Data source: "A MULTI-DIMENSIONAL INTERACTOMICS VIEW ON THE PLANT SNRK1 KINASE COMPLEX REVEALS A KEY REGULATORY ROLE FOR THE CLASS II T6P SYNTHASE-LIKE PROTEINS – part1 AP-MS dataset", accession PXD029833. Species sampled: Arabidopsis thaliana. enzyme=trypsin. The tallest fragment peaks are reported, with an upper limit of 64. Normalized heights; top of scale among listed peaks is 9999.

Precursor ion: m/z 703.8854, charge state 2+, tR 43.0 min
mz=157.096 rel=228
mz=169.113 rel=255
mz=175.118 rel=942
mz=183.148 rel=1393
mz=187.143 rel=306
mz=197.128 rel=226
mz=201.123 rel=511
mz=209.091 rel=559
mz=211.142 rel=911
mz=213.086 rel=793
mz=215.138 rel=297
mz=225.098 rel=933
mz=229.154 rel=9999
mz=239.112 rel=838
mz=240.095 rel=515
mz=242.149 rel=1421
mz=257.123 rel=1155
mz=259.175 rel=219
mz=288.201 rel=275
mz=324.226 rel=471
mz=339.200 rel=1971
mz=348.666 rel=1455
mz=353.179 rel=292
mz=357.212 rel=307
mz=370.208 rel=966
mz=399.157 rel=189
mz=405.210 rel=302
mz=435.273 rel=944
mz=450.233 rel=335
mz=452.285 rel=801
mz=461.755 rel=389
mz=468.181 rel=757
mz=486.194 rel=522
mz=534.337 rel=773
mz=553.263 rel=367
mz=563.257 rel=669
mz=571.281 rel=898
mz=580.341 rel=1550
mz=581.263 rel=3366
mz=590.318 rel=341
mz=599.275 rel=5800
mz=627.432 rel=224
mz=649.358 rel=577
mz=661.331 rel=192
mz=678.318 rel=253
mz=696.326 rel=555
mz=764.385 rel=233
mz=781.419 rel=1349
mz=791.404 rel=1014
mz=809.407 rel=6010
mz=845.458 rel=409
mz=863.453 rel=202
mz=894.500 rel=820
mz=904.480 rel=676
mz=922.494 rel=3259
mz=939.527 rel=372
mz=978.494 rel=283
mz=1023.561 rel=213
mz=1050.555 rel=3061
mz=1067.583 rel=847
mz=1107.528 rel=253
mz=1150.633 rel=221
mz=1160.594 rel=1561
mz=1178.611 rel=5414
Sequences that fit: {"HSSSSLPILQQPI": "confident, 99%"}
Mods: none; Theoretical neutral mass: 1405.7565 Da; Cleavages seen: 9 of 12; Observed mass: 1405.756 Da; Residues whose order the peaks leave open: H1-S2, P12-I13
Annotation: 201.123 internal-SL, 211.142 y2-H2O, 225.098 b2, 229.154 y2, 242.149 internal-LQ, 257.123 internal-QQ, 324.226 internal-LPI, 339.200 y3-H2O, 348.666 b7++, 357.212 y3, 370.208 internal-LQQ, 399.157 b4, 405.210 b8++, 452.285 internal-PILQ, 461.755 b9++, 468.181 b5-H2O, 486.194 b5, 571.281 a6, 580.341 internal-PILQQ, 581.263 b6-H2O, 599.275 b6, 678.318 b7-H2O, 696.326 b7, 781.419 a8, 791.404 b8-H2O, 809.407 b8, 894.500 a9, 904.480 b9-H2O, 922.494 b9, 1050.555 b10, 1160.594 b11-H2O, 1178.611 b11